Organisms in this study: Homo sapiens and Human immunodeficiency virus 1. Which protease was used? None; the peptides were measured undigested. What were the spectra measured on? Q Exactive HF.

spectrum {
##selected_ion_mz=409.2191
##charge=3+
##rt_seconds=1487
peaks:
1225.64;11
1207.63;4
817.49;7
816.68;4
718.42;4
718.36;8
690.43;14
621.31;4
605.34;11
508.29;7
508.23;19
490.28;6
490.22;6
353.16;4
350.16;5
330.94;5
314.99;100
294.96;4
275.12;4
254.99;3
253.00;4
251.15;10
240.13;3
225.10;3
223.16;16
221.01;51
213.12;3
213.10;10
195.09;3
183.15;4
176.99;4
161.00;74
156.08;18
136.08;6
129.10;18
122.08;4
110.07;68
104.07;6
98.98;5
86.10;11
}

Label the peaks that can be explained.
156.08,y1 +H
213.10,y2 +G
350.16,y3 +H
508.23,y5 +GT
621.31,y6 +L
718.36,y7 +P
251.15,b2 +HI
508.29,b4 +KE
605.34,b5 +P
718.42,b6 +L
195.09,y2-H2O
490.22,y5-H2O
490.28,b4-H2O
223.16,a2
690.43,a6
1225.64,precursor
353.16,int(GTHG)
86.10,L/I immonium
110.07,H immonium

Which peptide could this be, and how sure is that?
HIKEPLGTHGH
Est. probability: 0.99
Runners-up: nothing close